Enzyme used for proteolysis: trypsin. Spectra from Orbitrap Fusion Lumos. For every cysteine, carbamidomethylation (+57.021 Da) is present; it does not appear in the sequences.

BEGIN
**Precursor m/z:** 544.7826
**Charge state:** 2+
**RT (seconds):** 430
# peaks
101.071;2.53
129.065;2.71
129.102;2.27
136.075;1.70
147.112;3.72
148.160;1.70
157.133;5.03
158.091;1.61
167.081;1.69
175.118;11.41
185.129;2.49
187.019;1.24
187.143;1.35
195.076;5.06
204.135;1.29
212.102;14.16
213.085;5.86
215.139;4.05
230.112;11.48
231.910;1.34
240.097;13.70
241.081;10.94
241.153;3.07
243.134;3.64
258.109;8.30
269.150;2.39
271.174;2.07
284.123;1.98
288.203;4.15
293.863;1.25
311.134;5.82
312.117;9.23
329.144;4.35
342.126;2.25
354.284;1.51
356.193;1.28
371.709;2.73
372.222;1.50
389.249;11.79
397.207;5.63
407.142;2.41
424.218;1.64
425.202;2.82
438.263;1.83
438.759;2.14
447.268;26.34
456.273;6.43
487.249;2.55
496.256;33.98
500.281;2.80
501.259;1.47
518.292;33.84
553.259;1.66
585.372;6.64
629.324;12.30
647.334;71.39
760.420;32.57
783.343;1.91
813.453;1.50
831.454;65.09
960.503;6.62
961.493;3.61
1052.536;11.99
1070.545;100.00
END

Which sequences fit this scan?
QEALEETLR
Posterior probability: 99%

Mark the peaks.
175.12 y1; 288.20 y2; 389.25 y3; 518.29 y4; 647.33 y5; 760.42 y6; 831.45 y7; 960.50 y8; 258.11 b2; 329.14 b3; 158.09 y1-NH3; 271.17 y2-NH3; 372.22 y3-NH3; 500.28 y4-H2O; 501.26 y4-NH3; 629.32 y5-H2O; 371.71 y6-H2O^2; 813.45 y7-H2O; 240.10 b2-H2O; 241.08 b2-NH3; 311.13 b3-H2O; 312.12 b3-NH3; 424.22 b4-H2O; 425.20 b4-NH3; 553.26 b5-H2O; 783.34 b7-H2O; 101.07 a1; 230.11 a2; 157.13 int. AL-CO; 185.13 int. AL; 187.14 int. TL-CO; 215.14 int. TL; 243.13 int. LE

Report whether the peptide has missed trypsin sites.
No missed sites.